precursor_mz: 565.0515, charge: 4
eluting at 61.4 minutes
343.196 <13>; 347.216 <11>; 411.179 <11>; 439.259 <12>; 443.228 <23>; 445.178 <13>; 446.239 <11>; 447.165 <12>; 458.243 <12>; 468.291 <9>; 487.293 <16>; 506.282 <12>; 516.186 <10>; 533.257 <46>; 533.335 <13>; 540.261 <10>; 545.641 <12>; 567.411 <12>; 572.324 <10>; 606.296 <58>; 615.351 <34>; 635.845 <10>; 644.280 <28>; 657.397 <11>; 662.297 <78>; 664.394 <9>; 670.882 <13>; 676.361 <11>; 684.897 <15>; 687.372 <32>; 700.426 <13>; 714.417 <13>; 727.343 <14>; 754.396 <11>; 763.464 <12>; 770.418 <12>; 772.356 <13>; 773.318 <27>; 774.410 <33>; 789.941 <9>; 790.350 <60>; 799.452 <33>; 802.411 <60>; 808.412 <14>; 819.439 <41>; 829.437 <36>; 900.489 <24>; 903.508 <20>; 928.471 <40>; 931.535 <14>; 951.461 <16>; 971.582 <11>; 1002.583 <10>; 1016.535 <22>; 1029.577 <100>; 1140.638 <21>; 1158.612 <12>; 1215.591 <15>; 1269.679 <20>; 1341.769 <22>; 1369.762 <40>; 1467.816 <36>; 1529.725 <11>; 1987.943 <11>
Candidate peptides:
1) RAASGYPVKVPLEVQEADEAK (prob. 90%)
Mods: none
Formula: C99H161N27O33
Precursor mass error: +0.8 ppm
Intensity explained: 41%
Backbone bonds with an ion: 8 of 20
Taxon: Homo sapiens
Observed mass: 2256.177 Da
Assigned peaks:
443.23,b5
506.28,b10-H2O++
533.26,y5
606.30,b6
644.28,y6-H2O
662.30,y6
676.36,b13-NH3++
684.90,b13++
772.36,y7-H2O
773.32,y7-NH3
789.94,b15-NH3++
790.35,y7
802.41,b8
1029.58,b10
1467.82,b14

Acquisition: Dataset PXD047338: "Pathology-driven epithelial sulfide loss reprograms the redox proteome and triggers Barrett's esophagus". Organism(s): Homo sapiens. Conditions of this sample: material: esophageal biopsy. Digest: trypsin. Which instrument? timsTOF Pro 2.